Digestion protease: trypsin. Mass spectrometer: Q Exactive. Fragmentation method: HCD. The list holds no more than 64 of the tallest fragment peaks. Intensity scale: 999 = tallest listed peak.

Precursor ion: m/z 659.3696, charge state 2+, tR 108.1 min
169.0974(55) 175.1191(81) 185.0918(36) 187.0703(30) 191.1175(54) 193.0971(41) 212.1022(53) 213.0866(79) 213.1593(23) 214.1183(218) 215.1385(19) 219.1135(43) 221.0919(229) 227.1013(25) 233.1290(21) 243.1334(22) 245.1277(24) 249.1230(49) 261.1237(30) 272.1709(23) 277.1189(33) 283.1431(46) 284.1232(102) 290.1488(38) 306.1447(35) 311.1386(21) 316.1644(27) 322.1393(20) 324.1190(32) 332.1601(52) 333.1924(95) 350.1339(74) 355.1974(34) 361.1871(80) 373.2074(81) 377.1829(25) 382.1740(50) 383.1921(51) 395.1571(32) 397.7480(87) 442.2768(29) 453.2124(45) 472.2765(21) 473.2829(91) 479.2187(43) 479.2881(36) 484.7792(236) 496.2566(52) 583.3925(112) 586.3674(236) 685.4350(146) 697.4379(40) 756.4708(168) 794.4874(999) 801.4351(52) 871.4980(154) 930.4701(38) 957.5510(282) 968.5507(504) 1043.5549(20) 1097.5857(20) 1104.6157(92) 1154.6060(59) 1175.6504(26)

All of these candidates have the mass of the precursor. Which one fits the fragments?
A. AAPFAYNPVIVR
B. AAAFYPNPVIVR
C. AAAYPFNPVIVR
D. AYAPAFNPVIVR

Answer: B
Compare the matched b and y ions: 4 for A, 10 for B, 7 for C and 4 for D.

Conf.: 0.99
Ion assignments: 175.1191 = y1; 214.1183 = b3; 290.1488 = int. AAF; 333.1924 = a4; 361.1871 = b4; 382.1740 = int. AFY; 397.7480 = y7²⁺; 453.2124 = int. AAFY; 583.3925 = y5; 697.4379 = y6; 794.4874 = y7; 957.5510 = y8; 1104.6157 = y9; 1175.6504 = y10